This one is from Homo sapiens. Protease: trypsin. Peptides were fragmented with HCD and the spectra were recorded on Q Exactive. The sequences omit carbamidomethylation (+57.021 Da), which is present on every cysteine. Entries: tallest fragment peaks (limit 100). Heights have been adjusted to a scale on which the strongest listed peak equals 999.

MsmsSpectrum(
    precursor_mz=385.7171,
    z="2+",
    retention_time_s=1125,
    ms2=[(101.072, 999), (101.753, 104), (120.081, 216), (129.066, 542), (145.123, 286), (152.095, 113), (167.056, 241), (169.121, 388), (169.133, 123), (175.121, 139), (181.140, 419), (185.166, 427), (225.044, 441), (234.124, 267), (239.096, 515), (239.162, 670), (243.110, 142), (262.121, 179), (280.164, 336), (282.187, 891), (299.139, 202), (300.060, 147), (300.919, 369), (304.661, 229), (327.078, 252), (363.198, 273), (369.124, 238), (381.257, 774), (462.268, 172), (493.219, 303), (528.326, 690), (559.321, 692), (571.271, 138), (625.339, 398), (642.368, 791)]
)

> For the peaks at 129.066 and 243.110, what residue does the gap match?
Taking the difference yields 114.044, in agreement with asparagine (N), residue mass 114.043.

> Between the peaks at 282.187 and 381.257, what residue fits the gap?
Subtraction gives 99.070, which matches the residue mass of valine (V) (99.068).

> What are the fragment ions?
a(2) = 101.07, immonium F = 120.08, b(2) = 129.07, y(1) = 181.14, internal NF-CO = 234.12, b(3) = 243.11, internal NF = 262.12, y(2) = 282.19, y(3) = 381.26, y(4) = 528.33, y(5)-NH3 = 625.34, y(5) = 642.37

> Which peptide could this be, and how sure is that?
GANFVTR(+6.02)
Match probability: 0.99

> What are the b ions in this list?
b2 and b3.

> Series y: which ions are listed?
y1, y2, y3, y4 and y5.

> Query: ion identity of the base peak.
The peak at m/z 101.072 belongs to a(2), i.e. the first 2 residues (GA), charge 1+, minus CO.

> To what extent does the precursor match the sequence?
Referenced to the computed m/z of 385.7162, the error is +2.4 ppm.